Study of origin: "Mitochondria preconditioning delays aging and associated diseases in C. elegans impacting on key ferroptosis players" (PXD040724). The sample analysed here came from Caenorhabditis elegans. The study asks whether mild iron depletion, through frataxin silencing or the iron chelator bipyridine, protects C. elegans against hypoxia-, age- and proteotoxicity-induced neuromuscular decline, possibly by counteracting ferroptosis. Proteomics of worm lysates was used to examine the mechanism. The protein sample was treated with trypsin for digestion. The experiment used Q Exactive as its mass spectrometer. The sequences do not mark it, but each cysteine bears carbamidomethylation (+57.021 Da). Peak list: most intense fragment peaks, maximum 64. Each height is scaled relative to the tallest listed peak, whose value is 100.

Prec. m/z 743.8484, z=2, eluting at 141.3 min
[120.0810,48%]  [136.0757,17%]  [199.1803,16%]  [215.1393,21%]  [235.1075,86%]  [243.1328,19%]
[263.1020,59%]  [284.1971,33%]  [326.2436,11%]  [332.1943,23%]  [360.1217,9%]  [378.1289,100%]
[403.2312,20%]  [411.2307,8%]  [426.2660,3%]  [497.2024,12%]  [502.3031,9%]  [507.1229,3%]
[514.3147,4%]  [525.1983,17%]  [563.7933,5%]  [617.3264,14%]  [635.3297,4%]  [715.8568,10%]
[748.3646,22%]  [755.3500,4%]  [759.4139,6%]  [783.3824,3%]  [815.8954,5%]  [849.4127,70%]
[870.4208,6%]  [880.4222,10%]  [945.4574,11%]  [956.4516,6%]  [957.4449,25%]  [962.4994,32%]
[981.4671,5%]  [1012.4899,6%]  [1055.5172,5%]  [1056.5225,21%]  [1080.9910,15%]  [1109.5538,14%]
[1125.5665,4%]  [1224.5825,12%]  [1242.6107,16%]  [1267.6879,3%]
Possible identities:
  DFDFITMDVAGQK [0.99]
Modifications: none; Elemental formula: C66H99N15O22S; Calculated mass: 1485.6810 Da; Matched intensity: 68%; Backbone bonds with an ion: 9 of 12; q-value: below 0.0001; Residues the ladder does not order: D1-F2, G11-K13
Marked peaks: {"120.0810": "F immonium", "215.1393": "int IT", "235.1075": "a2", "263.1020": "b2", "332.1943": "y3", "360.1217": "b3-H2O", "378.1289": "b3", "403.2312": "y4", "497.2024": "a4", "502.3031": "y5", "525.1983": "b4", "617.3264": "y6", "748.3646": "y7", "849.4127": "y8", "945.4574": "y9-NH3", "962.4994": "y9", "1109.5538": "y10", "1224.5825": "y11"}